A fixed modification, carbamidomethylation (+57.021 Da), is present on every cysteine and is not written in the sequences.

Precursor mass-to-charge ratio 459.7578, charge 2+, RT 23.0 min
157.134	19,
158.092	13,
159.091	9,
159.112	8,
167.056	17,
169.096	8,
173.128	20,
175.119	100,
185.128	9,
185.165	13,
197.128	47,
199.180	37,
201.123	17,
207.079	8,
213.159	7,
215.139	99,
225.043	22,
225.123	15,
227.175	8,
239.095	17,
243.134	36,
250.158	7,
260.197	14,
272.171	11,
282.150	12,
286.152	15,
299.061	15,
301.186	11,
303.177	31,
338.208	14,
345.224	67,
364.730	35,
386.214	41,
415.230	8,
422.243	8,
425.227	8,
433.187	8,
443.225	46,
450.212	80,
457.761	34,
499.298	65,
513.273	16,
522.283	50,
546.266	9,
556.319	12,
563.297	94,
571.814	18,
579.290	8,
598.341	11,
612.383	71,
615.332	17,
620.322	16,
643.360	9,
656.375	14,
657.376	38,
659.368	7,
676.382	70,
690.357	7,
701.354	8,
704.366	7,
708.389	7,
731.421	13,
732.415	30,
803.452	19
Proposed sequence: ELLLM(+15.99)QR
Certainty: 99%
Calculated mass: 917.5004 Da
Explained intensity: 48%
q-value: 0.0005
Observed mass: 917.501 Da
Peak annotations:
175.119,y1+
303.177,y2+
450.212,y3+
563.297,y4+
282.150,y4++
676.382,y5+
243.134,b2+
158.092,y1-NH3+
286.152,y2-NH3+
386.214,y3-CH4SO+
433.187,y3-NH3+
499.298,y4-CH4SO+
546.266,y4-NH3+
612.383,y5-CH4SO+
225.123,b2-H2O+
338.208,b3-H2O+
215.139,a2+

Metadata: Source species: Nicotiana benthamiana. The sample: material: leaf; treatment: biotin labelling; time: 2 h; extract: streptavidin enrichment of biotinylated proteins. The digestion used trypsin. The peptide ions were fragmented by HCD; the mass spectrometer was Q Exactive.